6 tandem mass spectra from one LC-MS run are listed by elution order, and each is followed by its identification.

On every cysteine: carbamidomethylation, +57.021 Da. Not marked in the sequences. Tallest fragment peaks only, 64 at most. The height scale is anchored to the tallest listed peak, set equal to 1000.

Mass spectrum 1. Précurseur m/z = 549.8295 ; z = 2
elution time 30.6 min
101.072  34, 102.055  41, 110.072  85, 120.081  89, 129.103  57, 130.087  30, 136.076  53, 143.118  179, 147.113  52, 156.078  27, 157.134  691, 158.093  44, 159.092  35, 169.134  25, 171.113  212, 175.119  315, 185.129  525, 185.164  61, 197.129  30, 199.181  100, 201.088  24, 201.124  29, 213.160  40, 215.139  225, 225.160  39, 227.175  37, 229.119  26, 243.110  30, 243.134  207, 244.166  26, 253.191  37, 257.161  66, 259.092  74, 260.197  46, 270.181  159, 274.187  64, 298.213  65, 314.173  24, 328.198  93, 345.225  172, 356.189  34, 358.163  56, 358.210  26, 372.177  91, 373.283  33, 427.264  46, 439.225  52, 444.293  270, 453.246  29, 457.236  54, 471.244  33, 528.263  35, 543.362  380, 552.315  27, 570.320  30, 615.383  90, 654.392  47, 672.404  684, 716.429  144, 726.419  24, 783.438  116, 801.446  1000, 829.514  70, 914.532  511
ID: ALIEEVVAVR
Reliability: confident
Theoretical neutral mass: 1097.6445 Da | Mass error: -0.0 ppm | From protein: Cytochrome b (A1356_01205, A0A291IE48)
Labelled peaks:
101.072  34 unassigned, 102.055  41 immonium E, 110.072  85 unassigned, 120.081  89 unassigned, 129.103  57 unassigned, 130.087  30 unassigned, 136.076  53 unassigned, 143.118  179 unassigned, 147.113  52 unassigned, 156.078  27 unassigned, 157.134  691 a2, 158.093  44 y1-NH3, 159.092  35 unassigned, 169.134  25 unassigned, 171.113  212 unassigned, 175.119  315 y1, 185.129  525 b2, 185.164  61 unassigned, 197.129  30 unassigned, 199.181  100 int LI-CO, 201.088  24 unassigned, 201.124  29 int EV-CO, 213.160  40 unassigned, 215.139  225 int IE-CO, 225.160  39 unassigned, 227.175  37 int LI, 229.119  26 int EV, 243.110  30 unassigned, 243.134  207 int IE, 244.166  26 unassigned, 253.191  37 unassigned, 257.161  66 y2-NH3, 259.092  74 int EE, 260.197  46 unassigned, 270.181  159 unassigned, 274.187  64 y2, 298.213  65 b3, 314.173  24 unassigned, 328.198  93 y3-NH3, 345.225  172 y3, 356.189  34 unassigned, 358.163  56 int EEV, 358.210  26 unassigned, 372.177  91 int IEE, 373.283  33 unassigned, 427.264  46 y4-NH3, 439.225  52 unassigned, 444.293  270 y4, 453.246  29 unassigned, 457.236  54 unassigned, 471.244  33 int IEEV, 528.263  35 unassigned, 543.362  380 y5, 552.315  27 unassigned, 570.320  30 unassigned, 615.383  90 unassigned, 654.392  47 y6-H2O, 672.404  684 y6, 716.429  144 unassigned, 726.419  24 unassigned, 783.438  116 y7-H2O, 801.446  1000 y7, 829.514  70 unassigned, 914.532  511 y8
Another precursor seems to contribute: GIVLTGGGALLK [z=2] - y1 = 147.113, b2 = 171.113, y2 = 260.197, b3 = 270.181, y3 = 373.283, y7 = 615.383, y8 = 716.429, b9 = 726.419, y9 = 829.514

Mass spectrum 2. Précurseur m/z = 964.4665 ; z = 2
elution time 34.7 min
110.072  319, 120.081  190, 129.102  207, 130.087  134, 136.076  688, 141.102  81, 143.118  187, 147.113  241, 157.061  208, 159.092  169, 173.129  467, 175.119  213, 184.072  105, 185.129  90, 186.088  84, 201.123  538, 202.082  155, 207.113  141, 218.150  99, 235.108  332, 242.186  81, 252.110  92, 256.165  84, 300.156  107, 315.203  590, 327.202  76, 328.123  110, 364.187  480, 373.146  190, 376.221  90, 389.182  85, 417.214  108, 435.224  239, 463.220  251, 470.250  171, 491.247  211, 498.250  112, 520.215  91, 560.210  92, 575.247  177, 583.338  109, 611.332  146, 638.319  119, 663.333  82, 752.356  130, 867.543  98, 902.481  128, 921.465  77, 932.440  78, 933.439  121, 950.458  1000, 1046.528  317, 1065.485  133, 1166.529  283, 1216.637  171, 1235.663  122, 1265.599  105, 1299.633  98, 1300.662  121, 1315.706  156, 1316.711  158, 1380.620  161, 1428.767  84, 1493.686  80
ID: TVYALDVTDPTNFDQTK
Reliability: confident
Theoretical neutral mass: 1926.9211 Da | Mass error: -1.4 ppm | From protein: PilY1 beta-propeller domain-containing protein (A1356_13980, A0AA91I4Z6)
Labelled peaks:
110.072  319 unassigned, 120.081  190 immonium F, 129.102  207 y1-H2O, 130.087  134 y1-NH3, 136.076  688 immonium Y, 141.102  81 unassigned, 143.118  187 unassigned, 147.113  241 y1, 157.061  208 unassigned, 159.092  169 unassigned, 173.129  467 a2, 175.119  213 unassigned, 184.072  105 unassigned, 185.129  90 int AL, 186.088  84 unassigned, 201.123  538 b2, 202.082  155 unassigned, 207.113  141 int YA-CO, 218.150  99 unassigned, 235.108  332 int YA, 242.186  81 unassigned, 252.110  92 unassigned, 256.165  84 unassigned, 300.156  107 int ALD, 315.203  590 unassigned, 327.202  76 unassigned, 328.123  110 unassigned, 364.187  480 b3, 373.146  190 unassigned, 376.221  90 y3, 389.182  85 unassigned, 417.214  108 b4-H2O, 435.224  239 b4, 463.220  251 int YALD, 470.250  171 unassigned, 491.247  211 y4, 498.250  112 unassigned, 520.215  91 unassigned, 560.210  92 unassigned, 575.247  177 int PTNFD, 583.338  109 unassigned, 611.332  146 unassigned, 638.319  119 y5, 663.333  82 b6, 752.356  130 y6, 867.543  98 unassigned, 902.481  128 unassigned, 921.465  77 unassigned, 932.440  78 y8-H2O, 933.439  121 y8-NH3, 950.458  1000 y8, 1046.528  317 unassigned, 1065.485  133 y9, 1166.529  283 y10, 1216.637  171 unassigned, 1235.663  122 unassigned, 1265.599  105 y11, 1299.633  98 unassigned, 1300.662  121 unassigned, 1315.706  156 unassigned, 1316.711  158 unassigned, 1380.620  161 y12, 1428.767  84 unassigned, 1493.686  80 unassigned

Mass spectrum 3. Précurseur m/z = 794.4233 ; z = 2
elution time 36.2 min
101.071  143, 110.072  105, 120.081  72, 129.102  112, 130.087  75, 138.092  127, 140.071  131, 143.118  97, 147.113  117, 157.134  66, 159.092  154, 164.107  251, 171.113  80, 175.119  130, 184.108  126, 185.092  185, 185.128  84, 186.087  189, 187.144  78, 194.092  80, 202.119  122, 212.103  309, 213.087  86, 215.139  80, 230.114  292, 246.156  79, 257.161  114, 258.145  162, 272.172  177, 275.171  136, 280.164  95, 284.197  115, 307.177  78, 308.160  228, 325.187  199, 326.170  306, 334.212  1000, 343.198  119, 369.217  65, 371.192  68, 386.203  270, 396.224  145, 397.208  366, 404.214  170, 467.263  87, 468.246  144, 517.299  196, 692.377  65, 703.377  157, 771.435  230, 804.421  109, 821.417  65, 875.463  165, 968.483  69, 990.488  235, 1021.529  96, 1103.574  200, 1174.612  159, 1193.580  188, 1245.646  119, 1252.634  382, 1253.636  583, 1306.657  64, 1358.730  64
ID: QTLAALDATWIEQK
Reliability: confident
Theoretical neutral mass: 1586.8304 Da | Mass error: +1.0 ppm | From protein: Bifunctional protein GlmU (glmU, A0A177NJ64)
Labelled peaks:
101.071  143 a1, 110.072  105 unassigned, 120.081  72 unassigned, 129.102  112 y1-H2O, 130.087  75 y1-NH3, 138.092  127 unassigned, 140.071  131 unassigned, 143.118  97 unassigned, 147.113  117 y1, 157.134  66 int LA-CO, 159.092  154 immonium W, 164.107  251 unassigned, 171.113  80 unassigned, 175.119  130 unassigned, 184.108  126 unassigned, 185.092  185 unassigned, 185.128  84 int LA, 186.087  189 unassigned, 187.144  78 int TL-CO, 194.092  80 unassigned, 202.119  122 a2, 212.103  309 b2-H2O, 213.087  86 b2-NH3, 215.139  80 int TL, 230.114  292 b2, 246.156  79 unassigned, 257.161  114 y2-H2O, 258.145  162 y2-NH3, 272.172  177 unassigned, 275.171  136 y2, 280.164  95 unassigned, 284.197  115 unassigned, 307.177  78 unassigned, 308.160  228 unassigned, 325.187  199 b3-H2O, 326.170  306 b3-NH3, 334.212  1000 unassigned, 343.198  119 b3, 369.217  65 unassigned, 371.192  68 int IEQ, 386.203  270 y3-H2O, 396.224  145 b4-H2O, 397.208  366 b4-NH3, 404.214  170 y3, 467.263  87 b5-H2O, 468.246  144 b5-NH3, 517.299  196 y4, 692.377  65 unassigned, 703.377  157 y5, 771.435  230 unassigned, 804.421  109 y6, 821.417  65 unassigned, 875.463  165 y7, 968.483  69 unassigned, 990.488  235 y8, 1021.529  96 unassigned, 1103.574  200 y9, 1174.612  159 y10, 1193.580  188 unassigned, 1245.646  119 y11, 1252.634  382 unassigned, 1253.636  583 unassigned, 1306.657  64 unassigned, 1358.730  64 y12

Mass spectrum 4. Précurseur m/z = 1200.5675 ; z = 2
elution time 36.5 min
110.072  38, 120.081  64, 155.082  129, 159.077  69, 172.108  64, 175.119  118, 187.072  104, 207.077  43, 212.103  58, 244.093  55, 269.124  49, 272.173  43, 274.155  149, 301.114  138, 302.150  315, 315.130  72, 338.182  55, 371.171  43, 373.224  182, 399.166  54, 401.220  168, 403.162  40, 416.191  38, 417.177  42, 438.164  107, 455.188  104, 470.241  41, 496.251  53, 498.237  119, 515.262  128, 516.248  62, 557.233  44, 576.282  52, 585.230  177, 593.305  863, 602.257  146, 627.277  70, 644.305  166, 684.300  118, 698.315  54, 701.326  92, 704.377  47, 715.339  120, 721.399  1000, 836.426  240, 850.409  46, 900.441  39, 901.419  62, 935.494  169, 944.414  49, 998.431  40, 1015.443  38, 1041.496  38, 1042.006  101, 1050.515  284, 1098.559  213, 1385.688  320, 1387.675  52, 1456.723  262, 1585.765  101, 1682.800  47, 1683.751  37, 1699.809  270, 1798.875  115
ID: DANPGFVNEAWTYVDKPGTYR
Reliability: confident
Theoretical neutral mass: 2399.1182 Da | Mass error: +0.9 ppm
Labelled peaks:
110.072  38 unassigned, 120.081  64 immonium F, 155.082  129 int PG, 159.077  69 a2, 172.108  64 unassigned, 175.119  118 y1, 187.072  104 b2, 207.077  43 unassigned, 212.103  58 int NP, 244.093  55 int NE, 269.124  49 int NPG, 272.173  43 unassigned, 274.155  149 unassigned, 301.114  138 b3, 302.150  315 int PGF, 315.130  72 int NEA, 338.182  55 y2, 371.171  43 unassigned, 373.224  182 unassigned, 399.166  54 unassigned, 401.220  168 int PGFV, 403.162  40 unassigned, 416.191  38 int NPGF, 417.177  42 unassigned, 438.164  107 b5-NH3, 455.188  104 b5, 470.241  41 unassigned, 496.251  53 y4, 498.237  119 unassigned, 515.262  128 int PGFVN, 516.248  62 unassigned, 557.233  44 unassigned, 576.282  52 y5-NH3, 585.230  177 b6-NH3, 593.305  863 y5, 602.257  146 b6, 627.277  70 unassigned, 644.305  166 int PGFVNE, 684.300  118 b7-NH3, 698.315  54 unassigned, 701.326  92 b7, 704.377  47 y6-NH3, 715.339  120 unassigned, 721.399  1000 y6, 836.426  240 y7, 850.409  46 y14++, 900.441  39 unassigned, 901.419  62 unassigned, 935.494  169 y8, 944.414  49 b9, 998.431  40 b10-NH3, 1015.443  38 b10, 1041.496  38 unassigned, 1042.006  101 y18-NH3++, 1050.515  284 y18++, 1098.559  213 y9, 1385.688  320 y11, 1387.675  52 unassigned, 1456.723  262 y12, 1585.765  101 y13, 1682.800  47 unassigned, 1683.751  37 unassigned, 1699.809  270 y14, 1798.875  115 y15

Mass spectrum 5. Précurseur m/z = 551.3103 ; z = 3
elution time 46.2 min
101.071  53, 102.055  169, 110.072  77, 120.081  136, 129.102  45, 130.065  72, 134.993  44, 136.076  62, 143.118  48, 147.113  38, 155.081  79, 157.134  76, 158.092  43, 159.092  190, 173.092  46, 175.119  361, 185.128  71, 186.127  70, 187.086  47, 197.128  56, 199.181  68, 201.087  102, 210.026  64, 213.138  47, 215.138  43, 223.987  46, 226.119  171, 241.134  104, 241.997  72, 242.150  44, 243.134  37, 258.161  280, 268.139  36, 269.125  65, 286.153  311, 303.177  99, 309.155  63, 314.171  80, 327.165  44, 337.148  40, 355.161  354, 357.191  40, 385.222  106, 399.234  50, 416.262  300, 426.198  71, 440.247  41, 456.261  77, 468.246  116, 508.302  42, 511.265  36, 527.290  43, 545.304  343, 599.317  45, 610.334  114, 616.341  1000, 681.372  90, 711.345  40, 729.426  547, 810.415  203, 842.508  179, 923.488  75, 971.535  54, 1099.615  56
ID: WVVAPGAELLAEIQR
Reliability: confident
Theoretical neutral mass: 1650.9093 Da | Mass error: -0.2 ppm
Labelled peaks:
101.071  53 immonium Q, 102.055  169 immonium E, 110.072  77 unassigned, 120.081  136 unassigned, 129.102  45 unassigned, 130.065  72 unassigned, 134.993  44 unassigned, 136.076  62 unassigned, 143.118  48 unassigned, 147.113  38 unassigned, 155.081  79 int PG, 157.134  76 int LA-CO, 158.092  43 y1-NH3, 159.092  190 immonium W, 173.092  46 int AE-CO, 175.119  361 y1, 185.128  71 int LA, 186.127  70 unassigned, 187.086  47 unassigned, 197.128  56 unassigned, 199.181  68 unassigned, 201.087  102 int AE, 210.026  64 unassigned, 213.138  47 unassigned, 215.138  43 int EL-CO, 223.987  46 unassigned, 226.119  171 int APG, 241.134  104 unassigned, 241.997  72 unassigned, 242.150  44 int IQ, 243.134  37 int EL, 258.161  280 a2, 268.139  36 unassigned, 269.125  65 unassigned, 286.153  311 b2, 303.177  99 y2, 309.155  63 unassigned, 314.171  80 int AEL, 327.165  44 unassigned, 337.148  40 unassigned, 355.161  354 int PGAE, 357.191  40 unassigned, 385.222  106 b3, 399.234  50 y3-NH3, 416.262  300 y3, 426.198  71 unassigned, 440.247  41 unassigned, 456.261  77 b4, 468.246  116 int PGAEL, 508.302  42 unassigned, 511.265  36 unassigned, 527.290  43 y4-H2O, 545.304  343 y4, 599.317  45 y5-NH3, 610.334  114 b6, 616.341  1000 y5, 681.372  90 b7, 711.345  40 unassigned, 729.426  547 y6, 810.415  203 b8, 842.508  179 y7, 923.488  75 unassigned, 971.535  54 unassigned, 1099.615  56 y10

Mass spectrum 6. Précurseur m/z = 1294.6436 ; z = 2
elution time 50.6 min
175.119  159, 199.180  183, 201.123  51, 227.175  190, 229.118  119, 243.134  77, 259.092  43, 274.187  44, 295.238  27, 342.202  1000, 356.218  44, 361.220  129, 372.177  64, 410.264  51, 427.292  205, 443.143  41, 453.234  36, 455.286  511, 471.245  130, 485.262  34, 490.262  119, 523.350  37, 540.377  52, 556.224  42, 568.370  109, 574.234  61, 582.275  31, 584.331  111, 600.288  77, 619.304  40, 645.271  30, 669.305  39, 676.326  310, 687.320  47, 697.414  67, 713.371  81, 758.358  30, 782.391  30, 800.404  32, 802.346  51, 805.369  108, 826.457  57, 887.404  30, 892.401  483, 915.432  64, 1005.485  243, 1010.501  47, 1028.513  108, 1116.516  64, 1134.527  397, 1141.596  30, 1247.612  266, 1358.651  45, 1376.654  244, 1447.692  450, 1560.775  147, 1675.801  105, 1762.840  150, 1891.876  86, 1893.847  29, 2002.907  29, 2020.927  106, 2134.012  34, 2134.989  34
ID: LIDLIEESDIAEIEISEGEESVR
Reliability: confident
Theoretical neutral mass: 2587.2752 Da | Mass error: -1.0 ppm
Labelled peaks:
175.119  159 y1, 199.180  183 a2, 201.123  51 int IS, 227.175  190 b2, 229.118  119 int ID, 243.134  77 int IE, 259.092  43 int EE, 274.187  44 y2, 295.238  27 unassigned, 342.202  1000 b3, 356.218  44 int LIE, 361.220  129 y3, 372.177  64 int IEE, 410.264  51 unassigned, 427.292  205 a4, 443.143  41 unassigned, 453.234  36 unassigned, 455.286  511 b4, 471.245  130 int DLIE, 485.262  34 int LIEE, 490.262  119 y4, 523.350  37 unassigned, 540.377  52 a5, 556.224  42 unassigned, 568.370  109 b5, 574.234  61 unassigned, 582.275  31 unassigned, 584.331  111 unassigned, 600.288  77 unassigned, 619.304  40 y5, 645.271  30 unassigned, 669.305  39 unassigned, 676.326  310 y6, 687.320  47 unassigned, 697.414  67 b6, 713.371  81 unassigned, 758.358  30 unassigned, 782.391  30 unassigned, 800.404  32 unassigned, 802.346  51 unassigned, 805.369  108 y7, 826.457  57 b7, 887.404  30 unassigned, 892.401  483 y8, 915.432  64 unassigned, 1005.485  243 y9, 1010.501  47 b9-H2O, 1028.513  108 b9, 1116.516  64 y10-H2O, 1134.527  397 y10, 1141.596  30 b10, 1247.612  266 y11, 1358.651  45 y12-H2O, 1376.654  244 y12, 1447.692  450 y13, 1560.775  147 y14, 1675.801  105 y15, 1762.840  150 y16, 1891.876  86 y17, 1893.847  29 unassigned, 2002.907  29 y18-H2O, 2020.927  106 y18, 2134.012  34 y19, 2134.989  34 unassigned

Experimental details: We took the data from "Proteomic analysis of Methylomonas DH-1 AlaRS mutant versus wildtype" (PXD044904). Species: Methylomonas sp. Experimental condition: strain: DH-1; material: cells; medium: nitrate mineral salts medium with 20% methane. Enzyme: trypsin. The spectra come from Q Exactive Plus, and fragmentation was by HCD.